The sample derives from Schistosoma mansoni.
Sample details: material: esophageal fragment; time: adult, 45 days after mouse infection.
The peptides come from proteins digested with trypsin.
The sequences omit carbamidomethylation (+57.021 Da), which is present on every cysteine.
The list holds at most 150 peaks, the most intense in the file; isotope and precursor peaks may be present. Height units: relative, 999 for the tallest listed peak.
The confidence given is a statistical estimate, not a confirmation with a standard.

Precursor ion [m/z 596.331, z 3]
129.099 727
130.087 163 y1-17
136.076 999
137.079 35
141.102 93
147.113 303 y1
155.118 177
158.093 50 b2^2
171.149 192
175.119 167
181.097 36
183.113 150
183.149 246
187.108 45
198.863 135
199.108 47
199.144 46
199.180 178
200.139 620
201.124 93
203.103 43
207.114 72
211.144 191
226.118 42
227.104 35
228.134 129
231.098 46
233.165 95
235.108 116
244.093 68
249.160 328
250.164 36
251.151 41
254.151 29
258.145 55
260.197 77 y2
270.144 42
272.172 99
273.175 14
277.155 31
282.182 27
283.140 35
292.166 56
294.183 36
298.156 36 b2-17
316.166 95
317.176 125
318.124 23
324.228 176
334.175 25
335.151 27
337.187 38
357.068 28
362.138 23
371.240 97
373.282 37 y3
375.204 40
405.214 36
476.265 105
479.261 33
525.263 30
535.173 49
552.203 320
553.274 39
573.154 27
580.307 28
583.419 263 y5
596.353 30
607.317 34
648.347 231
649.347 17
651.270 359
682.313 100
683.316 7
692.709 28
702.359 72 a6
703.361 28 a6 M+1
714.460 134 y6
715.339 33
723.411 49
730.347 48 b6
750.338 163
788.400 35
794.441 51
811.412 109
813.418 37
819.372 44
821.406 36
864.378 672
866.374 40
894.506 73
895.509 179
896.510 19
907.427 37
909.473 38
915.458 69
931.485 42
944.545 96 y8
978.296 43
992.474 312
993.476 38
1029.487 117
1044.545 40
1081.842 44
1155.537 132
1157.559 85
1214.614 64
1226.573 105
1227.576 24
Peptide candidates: {"KWDGKDLTEMPILIK": "90%"}
Modifications: none
Formula: C82H135N19O23S
Theoretical neutral mass: 1785.9699 Da
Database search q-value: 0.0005
Source protein: Aconitate hydratase, mitochondrial (A0A3Q0KGR3)
Position in protein: 567-581
Species: Schistosoma mansoni
Measured neutral mass: 1785.971 Da